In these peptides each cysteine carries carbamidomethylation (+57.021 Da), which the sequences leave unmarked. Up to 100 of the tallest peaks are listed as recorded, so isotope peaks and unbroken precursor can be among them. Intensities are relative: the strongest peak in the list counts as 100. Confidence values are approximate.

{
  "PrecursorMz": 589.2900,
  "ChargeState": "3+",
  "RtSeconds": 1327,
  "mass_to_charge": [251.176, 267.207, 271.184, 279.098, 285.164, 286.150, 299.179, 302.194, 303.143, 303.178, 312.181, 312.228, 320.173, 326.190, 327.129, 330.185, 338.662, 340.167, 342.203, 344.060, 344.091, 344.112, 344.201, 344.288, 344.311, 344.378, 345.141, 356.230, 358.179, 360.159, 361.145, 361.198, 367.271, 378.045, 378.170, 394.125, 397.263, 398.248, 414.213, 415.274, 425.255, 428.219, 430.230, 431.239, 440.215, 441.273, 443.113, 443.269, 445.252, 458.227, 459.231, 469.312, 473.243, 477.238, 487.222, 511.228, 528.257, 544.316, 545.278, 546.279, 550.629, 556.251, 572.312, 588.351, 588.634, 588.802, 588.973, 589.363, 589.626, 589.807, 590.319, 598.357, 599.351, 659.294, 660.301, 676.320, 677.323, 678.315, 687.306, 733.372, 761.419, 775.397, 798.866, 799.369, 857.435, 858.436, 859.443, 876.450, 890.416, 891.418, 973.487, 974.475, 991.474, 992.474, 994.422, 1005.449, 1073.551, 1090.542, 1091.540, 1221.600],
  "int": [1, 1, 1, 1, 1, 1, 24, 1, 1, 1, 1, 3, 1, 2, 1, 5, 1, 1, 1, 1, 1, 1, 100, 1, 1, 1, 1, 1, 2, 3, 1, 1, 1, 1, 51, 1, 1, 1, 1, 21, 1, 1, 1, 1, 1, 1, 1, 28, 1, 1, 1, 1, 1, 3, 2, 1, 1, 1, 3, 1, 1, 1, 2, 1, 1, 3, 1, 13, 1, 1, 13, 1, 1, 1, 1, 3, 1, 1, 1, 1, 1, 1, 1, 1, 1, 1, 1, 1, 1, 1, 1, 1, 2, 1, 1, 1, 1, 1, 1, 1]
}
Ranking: {"KNLLEYDDVMNQQR": "60%"}
Measured neutral mass: 1764.848 Da
Fragment assignments: 303.178 = y2+ | 431.239 = y3+ | 545.278 = y4+ | 676.320 = y5+ | 338.662 = y5++ | 775.397 = y6+ | 890.416 = y7+ | 1005.449 = y8+ | 356.230 = b3+ | 469.312 = b4+ | 598.357 = b5+ | 761.419 = b6+ | 876.450 = b7+ | 991.474 = b8+ | 1090.542 = b9+ | 1221.600 = b10+ | 286.150 = y2-NH3+ | 414.213 = y3-NH3+ | 528.257 = y4-NH3+ | 659.294 = y5-NH3+ | 546.279 = y4+ M+1 | 660.301 = y5-NH3+ M+1 | 677.323 = y5+ M+1 | 891.418 = y7+ M+1 | 992.474 = b8+ M+1 | 1091.540 = b9+ M+1

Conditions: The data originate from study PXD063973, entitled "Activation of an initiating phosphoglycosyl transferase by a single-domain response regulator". The sample was obtained from Myxococcus xanthus DK 1622. Sample conditions: strain: DK1622 background; material: cells. Digestion: trypsin. Data were collected with HCD fragmentation on Orbitrap Exploris 480.